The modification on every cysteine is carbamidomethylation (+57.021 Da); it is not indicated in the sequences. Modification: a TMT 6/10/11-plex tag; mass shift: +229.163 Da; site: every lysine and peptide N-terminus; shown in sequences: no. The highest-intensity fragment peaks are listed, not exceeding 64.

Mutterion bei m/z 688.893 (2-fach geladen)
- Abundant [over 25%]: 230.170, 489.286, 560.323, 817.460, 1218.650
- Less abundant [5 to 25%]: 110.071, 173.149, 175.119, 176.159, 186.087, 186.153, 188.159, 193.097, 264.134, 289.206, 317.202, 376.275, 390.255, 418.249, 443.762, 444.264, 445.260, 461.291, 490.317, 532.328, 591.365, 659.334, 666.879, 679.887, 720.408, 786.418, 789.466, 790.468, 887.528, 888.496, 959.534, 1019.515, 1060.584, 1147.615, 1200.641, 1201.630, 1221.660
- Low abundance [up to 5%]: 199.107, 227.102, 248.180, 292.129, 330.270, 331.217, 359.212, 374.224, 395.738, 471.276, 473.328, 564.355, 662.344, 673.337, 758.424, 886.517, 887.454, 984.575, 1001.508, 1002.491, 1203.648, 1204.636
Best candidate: STAAPETNK
Probability: 0.99
Modified residues: only the fixed ones | Monoisotopic mass: 1375.7713 Da | Share of listed intensity explained: 65% | Backbone bonds with an ion: 8 of 8 | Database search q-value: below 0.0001 | Protein: Glutaredoxin domain-containing cysteine-rich protein CG12206 (CG12206, Q9W4S1) | Species: Drosophila melanogaster
Peak labels: 230.170: cleaved tag, 817.460: y5, 560.323: b4, 489.286: b3, 418.249: b2, 376.275: y1, 591.365: y3, 888.496: y6, 317.202: b1, 532.328: a4, 461.291: a3, 490.317: y2, 959.534: y7, 679.887: prec-H2O++, 786.418: b6, 289.206: a1, 1060.584: y8, 390.255: a2, 720.408: y4, 227.102: PE internal, 1001.508: b8, 471.276: b3-H2O, 758.424: a6, 199.107: PE-CO internal

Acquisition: Origin (species): Drosophila melanogaster. Peptides were generated by digestion with trypsin. MS/MS on Orbitrap Fusion, fragmentation by HCD.